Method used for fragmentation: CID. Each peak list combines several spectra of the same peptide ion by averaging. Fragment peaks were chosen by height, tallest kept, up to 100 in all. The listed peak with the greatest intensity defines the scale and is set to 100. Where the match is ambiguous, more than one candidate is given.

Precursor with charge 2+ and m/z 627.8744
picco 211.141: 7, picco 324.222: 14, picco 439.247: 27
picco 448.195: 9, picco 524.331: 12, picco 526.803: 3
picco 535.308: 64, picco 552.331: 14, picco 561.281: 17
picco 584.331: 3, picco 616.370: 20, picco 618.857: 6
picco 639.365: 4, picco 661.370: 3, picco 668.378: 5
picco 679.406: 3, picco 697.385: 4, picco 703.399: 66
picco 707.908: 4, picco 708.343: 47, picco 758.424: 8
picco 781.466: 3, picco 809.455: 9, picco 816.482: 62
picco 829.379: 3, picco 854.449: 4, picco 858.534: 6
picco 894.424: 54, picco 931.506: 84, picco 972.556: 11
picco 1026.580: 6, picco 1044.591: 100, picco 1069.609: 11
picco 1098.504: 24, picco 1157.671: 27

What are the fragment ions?
y5 = 616.37; y6 +S = 703.40; y7 +L = 816.48; y8 +D = 931.51; y9 +L = 1044.59; y10 +L = 1157.67; b2 +PL = 211.14; b3 +L = 324.22; b4 +D = 439.25; b5 +L = 552.33; b6 +S = 639.37; b8 +TN = 854.45; y9-H2O = 1026.58; a5 = 524.33; p-H2O^2 = 618.86

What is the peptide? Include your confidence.
PLLDLSTNILR
Confidence in the match: 99%

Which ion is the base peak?
Peak at m/z 1044.591, assigned y9: the last 9 residues (LDLSTNILR), charge 1+.

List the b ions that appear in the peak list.
b2, b3, b4, b5, b6 and b8.

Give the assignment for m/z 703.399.
m/z 703.399 is identified as y6, representing the last 6 residues (STNILR), charge 1+.